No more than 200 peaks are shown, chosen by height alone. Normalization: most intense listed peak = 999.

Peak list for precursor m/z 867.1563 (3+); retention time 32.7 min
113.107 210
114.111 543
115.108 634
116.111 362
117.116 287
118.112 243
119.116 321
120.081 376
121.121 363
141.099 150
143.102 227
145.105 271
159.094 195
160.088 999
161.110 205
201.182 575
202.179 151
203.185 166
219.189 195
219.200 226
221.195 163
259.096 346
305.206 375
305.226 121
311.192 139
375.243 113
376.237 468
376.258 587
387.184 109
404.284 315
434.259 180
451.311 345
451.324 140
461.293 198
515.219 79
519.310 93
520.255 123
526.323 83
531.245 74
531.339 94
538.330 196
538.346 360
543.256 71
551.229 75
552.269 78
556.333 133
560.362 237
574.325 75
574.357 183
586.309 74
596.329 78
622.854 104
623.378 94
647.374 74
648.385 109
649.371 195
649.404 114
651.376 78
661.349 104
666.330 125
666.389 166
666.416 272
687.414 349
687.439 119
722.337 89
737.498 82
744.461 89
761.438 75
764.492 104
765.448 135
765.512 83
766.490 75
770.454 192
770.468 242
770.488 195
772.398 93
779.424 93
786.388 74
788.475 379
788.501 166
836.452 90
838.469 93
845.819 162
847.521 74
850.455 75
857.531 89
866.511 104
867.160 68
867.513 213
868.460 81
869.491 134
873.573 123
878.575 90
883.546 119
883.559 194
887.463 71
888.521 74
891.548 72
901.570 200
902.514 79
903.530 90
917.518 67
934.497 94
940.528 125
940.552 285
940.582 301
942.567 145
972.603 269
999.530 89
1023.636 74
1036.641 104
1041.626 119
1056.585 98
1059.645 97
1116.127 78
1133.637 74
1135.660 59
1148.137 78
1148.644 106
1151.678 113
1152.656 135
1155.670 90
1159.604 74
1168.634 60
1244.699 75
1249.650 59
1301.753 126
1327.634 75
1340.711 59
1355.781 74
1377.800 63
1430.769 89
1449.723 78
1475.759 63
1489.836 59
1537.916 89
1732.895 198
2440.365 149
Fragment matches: 451.32 y1 +K(itraq8), 538.35 y2 +S, 666.42 y3 +Q, 878.58 y5 +LV, 1036.64 y7 +GT, 1151.68 y8 +D, 1355.78 y10 +GF, 376.26 b1 +(itraq8)-A, 574.36 b3 +PT, 687.44 b4 +L, 788.48 b5 +T, 901.57 b6 +I, 972.60 b7 +A, 1059.65 b8 +S, 1244.70 b10 +NA, 1301.75 b11 +G, 649.37 y3-NH3, 1133.64 y8-H2O, 556.33 b3-H2O, 770.47 b5-H2O, 883.56 b6-H2O, 1041.63 b8-H2O, 1155.67 b9-H2O, 1430.77 b12-H2O, 867.16 precursor³⁺, 113.11 tag reporter, 114.11 tag reporter, 115.11 tag reporter, 116.11 tag reporter, 117.12 tag reporter, 118.11 tag reporter, 119.12 tag reporter, 121.12 tag reporter
Matches:
1. (itraq8)-APTLTIASNAGFDGTLVQSK(itraq8): 0.99
Modifications: an iTRAQ 8-plex tag on the N-terminus and an iTRAQ 8-plex tag on K20
Molecular formula: C101[13C]14H191N29[15N]2O36
Theoretical neutral mass: 2598.4478 Da
Error: -0.3 ppm
Intensity explained: 32%
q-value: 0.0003
Residues whose order the peaks leave open: P2-T3, N9-A10, G14-T15, L16-V17

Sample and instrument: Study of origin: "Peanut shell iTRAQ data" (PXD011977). The origin of the sample is Arachis hypogaea. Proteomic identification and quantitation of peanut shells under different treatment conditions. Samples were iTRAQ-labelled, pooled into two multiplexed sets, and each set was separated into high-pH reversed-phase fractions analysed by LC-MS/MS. Recorded for this sample: run type: fraction series; material: shell; extract: high-pH reversed-phase peptide fraction; itraq channels: mixed treatment conditions. For digestion, trypsin was used. What were the spectra measured on? TripleTOF 5600.